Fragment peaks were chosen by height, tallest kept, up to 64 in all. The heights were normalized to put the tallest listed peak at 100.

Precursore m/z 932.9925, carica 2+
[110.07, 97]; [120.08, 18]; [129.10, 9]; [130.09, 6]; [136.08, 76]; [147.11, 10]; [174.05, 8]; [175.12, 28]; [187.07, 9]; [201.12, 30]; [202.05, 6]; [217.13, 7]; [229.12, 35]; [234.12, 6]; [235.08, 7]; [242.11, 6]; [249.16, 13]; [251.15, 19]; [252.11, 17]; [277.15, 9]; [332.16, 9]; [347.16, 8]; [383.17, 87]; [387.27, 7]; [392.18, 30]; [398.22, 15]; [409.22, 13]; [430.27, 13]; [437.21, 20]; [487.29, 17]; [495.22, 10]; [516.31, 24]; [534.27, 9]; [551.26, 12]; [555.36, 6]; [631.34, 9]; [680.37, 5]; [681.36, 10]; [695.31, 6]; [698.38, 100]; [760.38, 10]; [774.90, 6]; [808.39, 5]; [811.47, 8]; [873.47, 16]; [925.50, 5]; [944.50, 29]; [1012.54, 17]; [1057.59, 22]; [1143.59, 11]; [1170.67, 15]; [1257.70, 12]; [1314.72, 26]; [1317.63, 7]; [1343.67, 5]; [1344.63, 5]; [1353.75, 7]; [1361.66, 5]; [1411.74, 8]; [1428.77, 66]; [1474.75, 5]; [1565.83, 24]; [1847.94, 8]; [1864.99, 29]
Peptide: DALHNGSLLALEDELVR
Certainty: 99%
Not ruled out: none in contention
PTMs: none
Chemical formula: C80H133N23O28
Calculated mass: 1863.9690 Da
Error: +0.8 ppm
Share of listed intensity explained: 42%
Bond coverage: 14 of 16
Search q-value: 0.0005
Source protein: SFRICE_019526 (LOC118268857, A0A2H1VDG5)
Residues: 747-763
Measured neutral mass: 1863.970 Da
Peak annotations:
mz,ion
110.07,imm. H
175.12,y(1)+
187.07,b(2)+
387.27,y(3)+
409.22,a(4)+
437.21,b(4)+
516.31,y(4)+
551.26,b(5)+
631.34,y(5)+
695.31,b(7)+
760.38,y(6)+
774.90,y(14)-NH3++
808.39,b(8)+
873.47,y(7)+
944.50,y(8)+
1057.59,y(9)+
1170.67,y(10)+
1257.70,y(11)+
1314.72,y(12)+
1411.74,y(13)-NH3+
1428.77,y(13)+
1565.83,y(14)+
1864.99,precursor+

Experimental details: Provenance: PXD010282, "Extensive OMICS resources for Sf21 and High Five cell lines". Species in the dataset: Spodoptera frugiperda and Trichoplusia ni. Recorded for this sample: strain: Sf21; material: cells; extract: tryptic peptides, high pH reversed-phase prefractionated; method: MaxQuant Andromeda peak list, HCD FTMS. The proteins underwent trypsin digestion. Peaks come from MaxQuant's processed lists, in which most multiply charged fragments are given as 1+.